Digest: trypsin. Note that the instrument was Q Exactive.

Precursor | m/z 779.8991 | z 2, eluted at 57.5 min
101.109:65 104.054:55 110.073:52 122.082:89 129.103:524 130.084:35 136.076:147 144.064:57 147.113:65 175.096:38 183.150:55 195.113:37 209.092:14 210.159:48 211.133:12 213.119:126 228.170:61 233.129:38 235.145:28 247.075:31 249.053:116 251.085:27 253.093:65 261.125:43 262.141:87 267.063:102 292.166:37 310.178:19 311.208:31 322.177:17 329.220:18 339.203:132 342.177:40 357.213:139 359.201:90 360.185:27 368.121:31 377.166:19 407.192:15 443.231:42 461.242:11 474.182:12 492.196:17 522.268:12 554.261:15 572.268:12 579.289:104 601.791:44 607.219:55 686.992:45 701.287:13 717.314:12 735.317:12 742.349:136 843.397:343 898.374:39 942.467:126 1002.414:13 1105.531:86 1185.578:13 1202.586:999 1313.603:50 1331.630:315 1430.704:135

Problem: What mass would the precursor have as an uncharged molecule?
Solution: That works out to 1557.784 Da: (m/z − 1.00728) × 2.

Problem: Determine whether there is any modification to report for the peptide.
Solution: No.

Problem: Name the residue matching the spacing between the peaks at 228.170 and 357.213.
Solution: Observed 129.043, residue mass 129.043, matched to glutamate (E).

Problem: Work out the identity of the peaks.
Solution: 359.20: y3+, 522.27: y4+, 579.29: y5+, 742.35: y6+, 843.40: y7+, 942.47: y8+, 1105.53: y9+, 1202.59: y10+, 601.79: y10++, 1331.63: y11+, 1430.70: y12+, 228.17: b2+, 357.21: b3+, 342.18: y3-NH3+, 1185.58: y10-NH3+, 1313.60: y11-H2O+, 210.16: b2-H2O+, 339.20: b3-H2O+, 101.11: a1+, 329.22: a3+, 233.13: internal PY-CO, 261.13: internal PY, 461.24: internal PYVT, 136.08: imm(Y)

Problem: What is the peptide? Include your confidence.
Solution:
* KVEPYVTYGYPSR - 99%

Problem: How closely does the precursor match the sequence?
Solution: The deviation from the calculated m/z of 779.8986 is +0.6 ppm.

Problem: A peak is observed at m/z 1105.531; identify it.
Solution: You are looking at y9+ at m/z 1105.531, which corresponds to the last 9 residues (YVTYGYPSR), charge 1+.

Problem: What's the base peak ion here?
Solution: The peak at m/z 1202.586 is the ion y10+, which here means the last 10 residues (PYVTYGYPSR), charge 1+.

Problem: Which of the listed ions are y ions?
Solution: y3, y4, y5, y6, y7, y8, y9, y10, y11 and y12.